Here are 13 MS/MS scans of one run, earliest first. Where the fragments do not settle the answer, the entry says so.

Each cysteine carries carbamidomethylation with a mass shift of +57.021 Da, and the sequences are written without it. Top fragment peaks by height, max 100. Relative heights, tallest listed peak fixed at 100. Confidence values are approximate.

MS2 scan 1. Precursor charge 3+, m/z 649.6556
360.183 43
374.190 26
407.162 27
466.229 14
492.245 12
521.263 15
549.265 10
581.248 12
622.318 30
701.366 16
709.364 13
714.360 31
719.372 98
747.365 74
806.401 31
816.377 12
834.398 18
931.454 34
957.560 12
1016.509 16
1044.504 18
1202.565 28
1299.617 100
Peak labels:
360.183  y7 2+
407.162  b3
466.229  y9 2+
521.263  y5
622.318  y6
701.366  y7-H2O
714.360  y14 2+
719.372  y7
816.377  y8-H2O
834.398  y8
931.454  y9
1016.509  b9
1202.565  y12
1299.617  y13
Matches:
#1 YENLKPPSSPS(fo)PTASSTR (weak, 40%)
#2 YENLKPPSSPSPTAS(fo)STR (very weak, 15%)
#3 YENLKPPSSPSPTASS(fo)TR (very weak, 15%)
#4 YENLKPPSSPSPTASST(fo)R (very weak, 10%)
These differ only in where the modification sits.

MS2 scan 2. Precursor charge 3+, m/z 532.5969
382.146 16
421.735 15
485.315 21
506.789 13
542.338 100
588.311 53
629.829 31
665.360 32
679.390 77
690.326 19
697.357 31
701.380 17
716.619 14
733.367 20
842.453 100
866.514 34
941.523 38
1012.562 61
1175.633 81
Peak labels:
382.146  int. AM(ox)Y
421.735  y8 2+
485.315  y5
506.789  y10 2+
542.338  y6
588.311  y11 2+
665.360  y13-CH4SO 2+
679.390  y7
697.357  y13 2+
842.453  y8
941.523  y9
1012.562  y10
1175.633  y11
Matches:
#1 MAAM(ox)YAVYHGPAGLK (strong, 90%)
#2 M(ox)AAMYAVYHGPAGLK (very weak, 5%)
These differ only in where the modification sits.
PTMs: oxidation on M4
Monoisotopic mass: 1594.7636 Da
Bonds covered: 8 of 14
Residues whose order the peaks leave open: M1-A2, A3-M4, P11-K15

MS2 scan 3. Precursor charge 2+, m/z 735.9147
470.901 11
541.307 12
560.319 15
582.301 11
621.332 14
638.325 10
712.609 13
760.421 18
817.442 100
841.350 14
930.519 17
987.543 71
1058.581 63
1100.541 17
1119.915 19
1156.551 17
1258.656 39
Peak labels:
541.307  b6
621.332  y14-NH3 2+
760.421  y8
817.442  y9
930.519  y10
987.543  y11
1058.581  y12
1258.656  y14
Matches:
#1 LVAEAGIGTVAS(fo)GVAK (very weak, 25%)
#2 LVAEAGIGT(fo)VASGVAK (very weak, 15%)
These differ only in where the modification sits.

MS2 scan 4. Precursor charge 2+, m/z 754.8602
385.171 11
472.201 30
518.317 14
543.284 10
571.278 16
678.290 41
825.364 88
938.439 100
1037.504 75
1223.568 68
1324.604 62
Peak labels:
385.171  int. PTGE
472.201  b5
571.278  b6
678.290  y6
825.364  y7
938.439  y8
1037.504  y9
1223.568  y11
1324.604  y12
Matches:
#1 SPTGEVIFGGET(fo)MR (very weak, 35%)

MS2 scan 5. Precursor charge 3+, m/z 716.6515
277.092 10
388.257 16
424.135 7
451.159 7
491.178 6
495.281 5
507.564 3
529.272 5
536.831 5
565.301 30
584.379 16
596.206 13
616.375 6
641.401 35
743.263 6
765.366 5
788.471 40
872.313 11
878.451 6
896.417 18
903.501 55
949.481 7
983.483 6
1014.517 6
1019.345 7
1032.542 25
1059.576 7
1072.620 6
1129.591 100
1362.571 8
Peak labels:
388.257  y4
565.301  y11 2+
584.379  y6
596.206  b4
641.401  y7
788.471  y8
872.313  b6
903.501  y9
1019.345  b7
1032.542  y10
1129.591  y11
Matches:
#1 YE(me)CEFEM(ox)PEDFGPVGAIK (weak, 45%)
#2 YECE(me)FEM(ox)PEDFGPVGAIK (weak, 45%)
These differ only in where the modification sits.

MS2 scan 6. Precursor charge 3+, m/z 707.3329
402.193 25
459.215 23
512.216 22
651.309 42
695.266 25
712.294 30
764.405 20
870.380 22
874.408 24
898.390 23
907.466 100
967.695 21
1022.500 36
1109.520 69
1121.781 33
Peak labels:
402.193  y4
459.215  y5
512.216  b4
695.266  b6-NH3
712.294  b6
870.380  a7
898.390  b7
907.466  y9
1022.500  y10
1109.520  y11
Matches:
#1 FSNYEAWLSDPTHIGPSAQ (strong, 90%)
PTMs: none
Monoisotopic mass: 2118.9647 Da
Bonds covered: 8 of 18
Residues whose order the peaks leave open: F1-Y4, E5-A6, P11-I14, P16-Q19

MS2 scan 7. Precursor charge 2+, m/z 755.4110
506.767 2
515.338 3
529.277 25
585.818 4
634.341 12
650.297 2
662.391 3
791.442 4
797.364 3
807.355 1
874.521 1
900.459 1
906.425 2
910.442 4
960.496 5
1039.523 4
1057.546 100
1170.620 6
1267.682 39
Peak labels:
529.277  y7 2+
585.818  y8 2+
634.341  y9 2+
1057.546  y7
1170.620  y8
1267.682  y9
Matches:
#1 KNPLW(ox)HLWPFR (very weak, 15%)
#2 KNPLWHLW(ox)PFR (very weak, 10%)
#3 KNPLWH(ox)LWPFR (very weak, 5%)
These differ only in where the modification sits.

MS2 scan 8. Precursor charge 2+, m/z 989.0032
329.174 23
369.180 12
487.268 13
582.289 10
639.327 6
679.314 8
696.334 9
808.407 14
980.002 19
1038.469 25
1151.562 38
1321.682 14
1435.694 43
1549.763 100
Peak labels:
487.268  y4
582.289  b6-NH3
696.334  b8-NH3
980.002  p-H2O 2+
1038.469  y8
1151.562  y9
1321.682  y11
1435.694  y13
1549.763  y14
Matches:
#1 QSLVNGGGIIE(me)TCFWPGK (weak, 40%)

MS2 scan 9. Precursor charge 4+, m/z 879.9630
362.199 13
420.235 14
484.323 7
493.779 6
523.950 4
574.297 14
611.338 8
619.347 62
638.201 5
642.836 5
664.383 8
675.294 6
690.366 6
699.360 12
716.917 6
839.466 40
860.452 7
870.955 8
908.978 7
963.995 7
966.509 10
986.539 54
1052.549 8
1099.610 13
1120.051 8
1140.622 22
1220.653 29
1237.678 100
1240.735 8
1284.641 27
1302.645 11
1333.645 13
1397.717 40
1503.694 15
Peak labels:
574.297  y4
619.347  y10 2+
664.383  int. PPNINK
699.360  y11 2+
870.955  y14 2+
1052.549  y27 3+
1140.622  y9
1220.653  y10-NH3
1237.678  y10
1397.717  y11
Matches:
#1 TLFFLSDDSTLRPVAIELTCPPNINKPQW(ox)K (very weak, 30%)
#2 TLFFLSDDSTLRPVAIELTCPPNINKP(ox)QWK (very weak, 5%)
These differ only in where the modification sits.

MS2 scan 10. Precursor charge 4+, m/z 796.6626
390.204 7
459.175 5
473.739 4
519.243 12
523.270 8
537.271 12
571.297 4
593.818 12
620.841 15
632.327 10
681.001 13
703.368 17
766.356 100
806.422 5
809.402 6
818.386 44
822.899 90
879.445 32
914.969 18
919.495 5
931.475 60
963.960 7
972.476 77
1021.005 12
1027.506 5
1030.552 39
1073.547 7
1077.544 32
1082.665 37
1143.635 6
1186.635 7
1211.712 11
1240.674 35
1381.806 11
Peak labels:
390.204  y3
459.175  int. LDDD
519.243  y4
537.271  b10 2+
593.818  b11 2+
620.841  y11 2+
632.327  y5
681.001  b19 3+
703.368  y6
766.356  b14 2+
818.386  y7
822.899  b15 2+
879.445  b16 2+
914.969  b17 2+
931.475  y8
963.960  b18-NH3 2+
972.476  b18 2+
1021.005  b19 2+
1030.552  y9
1073.547  b10
1077.544  b20 2+
1143.635  y10
1186.635  b11
1240.674  y11
Matches:
#1 KQEVHTN(-nh3)GPVLDDDILADPLVIDAIENEK (weak, 40%)
#2 KQ(-nh3)EVHTNGPVLDDDILADPLVIDAIENEK (very weak, 15%)
#3 KQ(-nh3)EVHTNGPVLDDDIIADPLVIDAIENEK (very weak, 15%)

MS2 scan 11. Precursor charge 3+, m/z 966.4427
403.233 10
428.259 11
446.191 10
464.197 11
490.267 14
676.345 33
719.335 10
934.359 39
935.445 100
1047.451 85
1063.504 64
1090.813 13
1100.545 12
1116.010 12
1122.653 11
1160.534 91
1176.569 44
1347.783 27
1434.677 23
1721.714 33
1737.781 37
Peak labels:
403.233  y3
446.191  b3-H2O
464.197  b3
490.267  y4
676.345  y5
934.359  b7
935.445  y7
1047.451  b8
1063.504  y8
1160.534  b9
1434.677  y11
1737.781  y14
Matches:
#1 HYYPDEELITSDEELQGW(ox)WSEVR (moderate, 70%)

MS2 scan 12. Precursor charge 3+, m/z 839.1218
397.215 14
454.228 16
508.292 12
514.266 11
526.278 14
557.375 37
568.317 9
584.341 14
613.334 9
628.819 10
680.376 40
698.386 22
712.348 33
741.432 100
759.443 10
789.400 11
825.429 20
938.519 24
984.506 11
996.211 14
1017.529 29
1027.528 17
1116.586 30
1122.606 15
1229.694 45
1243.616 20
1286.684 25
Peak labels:
397.215  b4-NH3
454.228  b5-NH3
557.375  y5
584.341  b6
680.376  b7-H2O
698.386  b7
741.432  y6-H2O
759.443  y6
1017.529  y8
1027.528  b10-H2O
1116.586  y9
1229.694  y10
1286.684  b12
Matches:
#1 QTLAGLNPYSIQLVEEW(ox)PLISK (weak, 40%)

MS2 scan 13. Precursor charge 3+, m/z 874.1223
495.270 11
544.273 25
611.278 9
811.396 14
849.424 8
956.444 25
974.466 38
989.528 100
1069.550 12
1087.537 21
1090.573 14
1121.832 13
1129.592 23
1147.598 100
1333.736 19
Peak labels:
495.270  y9 2+
544.273  b9 2+
611.278  b5
811.396  b7
956.444  b8-H2O
974.466  b8
989.528  y9
1087.537  b9
1090.573  y10
1129.592  y11-H2O
1147.598  y11
Matches:
#1 TQH(ox)LDLSYLLSSVGTPSLSSTEIR (very weak, 35%)

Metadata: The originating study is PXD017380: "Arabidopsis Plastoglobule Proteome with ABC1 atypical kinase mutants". This sample is of Arabidopsis thaliana origin. Recorded for this sample: strain: Col-0; time: 2.5 weeks growth; medium: soil, 16 hour photoperiod. The protease used was trypsin. The experiment used Q Exactive as its mass spectrometer.